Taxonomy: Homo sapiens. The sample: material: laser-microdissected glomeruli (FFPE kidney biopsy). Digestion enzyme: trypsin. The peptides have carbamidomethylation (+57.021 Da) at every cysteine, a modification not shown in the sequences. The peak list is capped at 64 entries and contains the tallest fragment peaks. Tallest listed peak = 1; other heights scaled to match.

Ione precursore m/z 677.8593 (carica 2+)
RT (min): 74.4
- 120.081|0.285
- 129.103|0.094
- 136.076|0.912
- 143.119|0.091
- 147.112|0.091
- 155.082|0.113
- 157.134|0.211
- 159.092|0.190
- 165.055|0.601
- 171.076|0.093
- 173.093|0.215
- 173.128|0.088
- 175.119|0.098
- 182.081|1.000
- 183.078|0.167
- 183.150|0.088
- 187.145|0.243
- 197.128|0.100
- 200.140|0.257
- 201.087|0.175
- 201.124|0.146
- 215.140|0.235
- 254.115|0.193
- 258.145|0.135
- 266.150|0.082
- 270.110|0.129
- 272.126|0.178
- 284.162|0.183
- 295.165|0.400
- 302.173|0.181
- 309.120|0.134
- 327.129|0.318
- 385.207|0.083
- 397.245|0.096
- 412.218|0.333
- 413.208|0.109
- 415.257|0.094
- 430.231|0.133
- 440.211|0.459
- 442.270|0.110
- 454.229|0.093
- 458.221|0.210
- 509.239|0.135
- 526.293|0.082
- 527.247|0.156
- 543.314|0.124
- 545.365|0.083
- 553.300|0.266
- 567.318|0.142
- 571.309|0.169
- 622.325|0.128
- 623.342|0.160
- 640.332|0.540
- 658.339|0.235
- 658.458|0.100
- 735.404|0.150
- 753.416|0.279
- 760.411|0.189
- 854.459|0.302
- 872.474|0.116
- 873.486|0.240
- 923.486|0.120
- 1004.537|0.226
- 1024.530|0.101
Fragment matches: 182.081 = y1, 295.165 = y2, 201.087 = b2, 458.221 = b5, 571.309 = b6, 658.339 = b7, 872.474 = b9, 183.078 = b2-H2O, 270.110 = b3-H2O, 327.129 = b4-H2O, 440.211 = b5-H2O, 553.300 = b6-H2O, 640.332 = b7-H2O, 753.416 = b8-H2O, 854.459 = b9-H2O, 173.093 = a2, 430.231 = a5, 543.314 = a6, 173.128 = internal LS-CO, 187.145 = internal LT-CO, 197.128 = internal LT-H2O, 201.124 = internal LS, 215.140 = internal LT, 258.145 = internal SGL, 284.162 = internal SLT-H2O, 302.173 = internal SLT, 415.257 = internal LSLT, 136.076 = imm(Y)
Ranking: {"EASGLLSLTSTLY": "firm"}
Mass error: +0.9 ppm; Bonds covered: 7 of 12; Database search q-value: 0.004; Protein's organism: Homo sapiens; Observed mass: 1353.704 Da; Peptide ends: one end was not made by the enzyme; Order taken from the database: E1-A2, S3-L5, L8-T9, S10-T11